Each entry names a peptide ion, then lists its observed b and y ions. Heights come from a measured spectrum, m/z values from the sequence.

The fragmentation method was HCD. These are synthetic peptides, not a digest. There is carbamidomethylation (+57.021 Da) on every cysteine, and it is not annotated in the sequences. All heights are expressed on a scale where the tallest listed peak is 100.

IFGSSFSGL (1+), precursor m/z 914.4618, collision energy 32
132.102	17 y1,
189.123	20 y2,
261.160	100 b2,
276.155	76 y3,
318.181	73 b3,
405.213	51 b4,
423.224	69 y4,
492.245	55 b5,
510.256	19 y5,
597.288	11 y6,
639.314	14 b6,
654.309	28 y7,
726.346	8 b7,
783.367	17 b8,
801.378	25 y8

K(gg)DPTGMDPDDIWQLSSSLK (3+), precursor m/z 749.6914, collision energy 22
147.113	9 y1,
260.197	5 y2,
347.229	8 y3,
358.172	18 b2,
381.721	5 y7++,
430.184	5 b7++,
434.261	18 y4,
474.761	47 y8++,
521.293	41 y5,
531.303	7 y9++,
536.224	3 b9++,
556.273	4 b4,
593.738	39 b10++,
613.294	9 b5,
634.377	52 y6,
650.280	35 b11++,
694.856	52 y12++,
743.319	23 b12++,
744.334	41 b6,
752.370	15 y13++,
762.436	66 y7,
807.349	26 b13++,
859.361	51 b7,
863.891	18 b14++,
907.407	13 b15++,
945.451	16 y17++,
948.515	100 y8,
1061.599	7 y9,
1176.626	6 y10,
1186.468	29 b10,
1291.653	4 y11,
1299.552	39 b11,
1388.706	6 y12

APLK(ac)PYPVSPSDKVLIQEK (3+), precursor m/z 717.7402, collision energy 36
147.113	17 y1,
169.097	46 b2,
276.155	18 y2,
282.181	16 b3,
404.214	21 y3,
405.231	3 b7++,
452.287	58 b4,
486.790	2 y8++,
517.298	25 y4,
530.306	7 y9++,
549.340	12 b5,
578.832	38 y10++,
622.348	58 y11++,
630.382	41 y5,
671.882	3 y12++,
712.403	100 b6,
720.409	74 y13++,
729.451	26 y6,
801.940	16 y14++,
850.467	11 y15++,
857.545	25 y7,
908.524	6 b8,
935.520	6 y16++,
972.572	12 y8,
995.556	3 b9,
1059.604	17 y9,
1156.657	60 y10,
1243.689	39 y11,
1294.668	3 b12,
1342.758	7 y12,
1439.810	26 y13

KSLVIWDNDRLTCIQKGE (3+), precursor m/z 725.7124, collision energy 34
148.060	16 y1,
205.082	16 y2,
216.134	25 b2,
329.218	19 b3,
333.177	100 y3,
428.287	31 b4,
461.235	16 y4,
541.371	19 b5,
614.328	3 b10++,
667.330	6 y11++,
721.394	6 b12++,
724.844	6 y12++,
734.350	3 y6,
801.409	22 b13++,
817.883	19 y13++,
842.477	3 b7,
857.951	6 b14++,
874.425	16 y14++,
921.980	6 b15++,
923.959	9 y15++,
980.501	6 y16++,
1024.017	6 y17++,
1104.583	3 y9

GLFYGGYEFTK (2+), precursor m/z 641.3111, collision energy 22
147.113	4 y1,
171.113	13 b2,
248.160	4 y2,
318.181	51 b3,
395.229	4 y3,
481.245	9 b4,
482.724	6 y8++,
524.271	4 y4,
538.266	5 b5,
556.258	68 y9++,
595.287	1 b6,
612.800	2 y10++,
687.335	4 y5,
744.356	19 y6,
758.351	1 b7,
801.378	100 y7,
887.393	2 b8,
964.441	78 y8,
1034.462	2 b9,
1111.510	28 y9,
1135.510	2 b10

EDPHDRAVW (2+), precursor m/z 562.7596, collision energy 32
205.097	21 y1,
245.077	11 b2,
304.166	4 y2,
375.662	3 b6++,
392.198	38 y6++,
411.180	17 b7++,
440.725	100 y7++,
460.715	9 b8++,
479.188	2 b4,
531.304	8 y4,
646.331	34 y5,
783.390	34 y6,
821.354	6 b7,
880.442	49 y7,
920.422	10 b8

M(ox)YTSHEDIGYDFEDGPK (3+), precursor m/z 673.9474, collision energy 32
147.113	6 y1,
244.166	13 y2,
301.187	89 y3,
311.106	12 b2,
416.214	22 y4,
440.661	17 b7++,
485.711	3 y8++,
545.257	22 y5,
692.325	60 y6,
761.328	11 y13++,
765.287	5 b6,
804.844	6 y14++,
807.352	97 y7,
880.314	42 b7,
936.900	5 y16++,
970.415	33 y8,
993.398	5 b8,
1027.437	100 y9,
1050.420	18 b9,
1140.521	15 y10,
1255.548	15 y11,
1384.590	6 y12